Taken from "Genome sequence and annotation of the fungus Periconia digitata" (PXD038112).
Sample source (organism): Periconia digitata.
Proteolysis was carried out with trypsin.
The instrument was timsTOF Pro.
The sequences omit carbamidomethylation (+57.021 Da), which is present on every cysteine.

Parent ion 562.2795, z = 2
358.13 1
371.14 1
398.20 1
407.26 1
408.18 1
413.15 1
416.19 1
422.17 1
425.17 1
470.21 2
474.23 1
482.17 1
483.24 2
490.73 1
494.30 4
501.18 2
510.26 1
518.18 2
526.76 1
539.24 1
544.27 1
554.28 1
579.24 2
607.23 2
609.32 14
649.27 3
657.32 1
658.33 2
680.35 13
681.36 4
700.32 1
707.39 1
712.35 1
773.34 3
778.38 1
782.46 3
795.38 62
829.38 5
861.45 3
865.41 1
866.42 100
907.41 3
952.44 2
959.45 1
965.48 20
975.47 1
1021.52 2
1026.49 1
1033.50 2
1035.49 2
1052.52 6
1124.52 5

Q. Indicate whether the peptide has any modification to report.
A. No, none to report.

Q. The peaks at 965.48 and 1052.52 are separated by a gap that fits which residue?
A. Gap of 87.04 observed, consistent with residue mass 87.03 for serine (S).

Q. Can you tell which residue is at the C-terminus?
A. Lysine, symbol K.

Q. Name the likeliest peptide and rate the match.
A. ASVADADSFLK, near certain

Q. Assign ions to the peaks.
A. 398.20 y(7) 2+, 407.26 y(3), 483.24 y(9) 2+, 494.30 y(4), 526.76 y(10) 2+, 609.32 y(5), 680.35 y(6), 795.38 y(7), 866.42 y(8), 959.45 b(10)-H2O, 965.48 y(9), 1035.49 y(10)-NH3, 1052.52 y(10)